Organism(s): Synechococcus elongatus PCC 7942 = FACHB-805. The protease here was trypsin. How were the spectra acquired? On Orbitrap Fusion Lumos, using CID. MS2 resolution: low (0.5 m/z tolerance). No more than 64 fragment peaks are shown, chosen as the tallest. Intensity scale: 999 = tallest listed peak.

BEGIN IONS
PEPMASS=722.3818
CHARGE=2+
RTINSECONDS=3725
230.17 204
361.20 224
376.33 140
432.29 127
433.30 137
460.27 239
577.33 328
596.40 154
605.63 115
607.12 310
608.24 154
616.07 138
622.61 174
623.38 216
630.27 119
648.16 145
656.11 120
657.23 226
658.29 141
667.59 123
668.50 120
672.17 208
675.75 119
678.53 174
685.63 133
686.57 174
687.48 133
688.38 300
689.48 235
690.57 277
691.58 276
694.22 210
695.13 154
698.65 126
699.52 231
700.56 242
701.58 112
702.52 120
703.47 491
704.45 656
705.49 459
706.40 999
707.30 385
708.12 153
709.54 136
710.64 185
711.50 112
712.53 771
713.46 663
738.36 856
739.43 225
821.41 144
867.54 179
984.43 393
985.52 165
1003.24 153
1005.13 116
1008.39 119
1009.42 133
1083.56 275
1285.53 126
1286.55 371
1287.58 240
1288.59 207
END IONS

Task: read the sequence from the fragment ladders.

Precursor: m/z 722.3818; charge: 2+; neutral mass: 1442.749 Da.

y ions, from the C-terminus, starting at water plus a proton (19.018):
y1 376.33: +357.31 = K(+229.16)
y? 577.33: +201.00 = a gap consistent with N + S
y? 706.40: +129.07 = E
y? 821.41: +115.01 = D
y? 984.43: +163.02 = Y
y? 1083.56: +99.13 = V
The last y ion falls 360.20 short of MH+, which corresponds to M with the terminal +229.16

b ladder, starting at 1.007 for a proton, read from the N-terminus:
b1 361.20: +360.19 = M with the terminal +229.16
b2 460.27: +99.07 = V
b3 623.38: +163.11 = Y
b4 738.36: +114.98 = D
b5 867.54: +129.18 = E

Reading, N- to C-terminus: [TMT6plex]-MVYDE<gap 201.00>K[TMT6plex] (unresolved stretches are given as masses).

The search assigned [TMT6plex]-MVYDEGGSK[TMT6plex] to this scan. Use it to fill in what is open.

The gap of 201.00 is GGS, calculated 201.075.
Calculated mass 1442.748 Da; observed 1442.749 Da.

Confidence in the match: 0.99
Identified fragments: 361.20 [b1]; 376.33 [y1]; 432.29 [a2]; 460.27 [b2]; 577.33 [y4]; 623.38 [b3]; 706.40 [y5]; 707.30 [y5+i]; 738.36 [b4]; 739.43 [b4+i]; 821.41 [y6]; 867.54 [b5]; 984.43 [y7]; 985.52 [y7+i]; 1083.56 [y8]